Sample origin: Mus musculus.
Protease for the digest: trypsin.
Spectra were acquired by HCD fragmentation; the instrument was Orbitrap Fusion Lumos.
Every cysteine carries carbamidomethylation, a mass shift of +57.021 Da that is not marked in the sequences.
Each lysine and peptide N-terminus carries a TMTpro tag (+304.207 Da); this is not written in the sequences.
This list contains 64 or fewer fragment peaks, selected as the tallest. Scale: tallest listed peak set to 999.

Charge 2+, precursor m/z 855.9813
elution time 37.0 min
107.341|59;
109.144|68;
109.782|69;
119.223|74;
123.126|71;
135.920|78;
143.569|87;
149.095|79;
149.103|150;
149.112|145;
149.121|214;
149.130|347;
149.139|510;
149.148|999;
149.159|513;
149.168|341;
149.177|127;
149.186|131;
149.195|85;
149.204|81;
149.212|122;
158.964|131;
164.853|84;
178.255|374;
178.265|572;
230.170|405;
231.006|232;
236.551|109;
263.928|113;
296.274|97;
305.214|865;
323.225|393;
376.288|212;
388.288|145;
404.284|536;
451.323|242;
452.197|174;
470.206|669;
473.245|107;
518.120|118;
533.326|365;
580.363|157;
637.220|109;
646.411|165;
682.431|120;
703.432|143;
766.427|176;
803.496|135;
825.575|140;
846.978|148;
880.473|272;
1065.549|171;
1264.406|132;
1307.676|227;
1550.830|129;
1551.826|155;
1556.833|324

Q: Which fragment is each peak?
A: 451.323: y1 +K, 580.363: y2 +E, 766.427: y4 +GE, 880.473: y5 +N, 1065.549: y7 +GQ, 1307.676: y9 +EL, 404.284: b1 +V, 533.326: b2 +E, 646.411: b3 +L, 703.432: b4 +G, 376.288: a1, 846.978: parent-18^2, 305.214: whole tag

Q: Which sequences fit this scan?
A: VELGQNGEEK
Confidence: confident, 99%

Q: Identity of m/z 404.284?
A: The peak at m/z 404.284 comes from b1, that is, the first residue (V), charge 1+.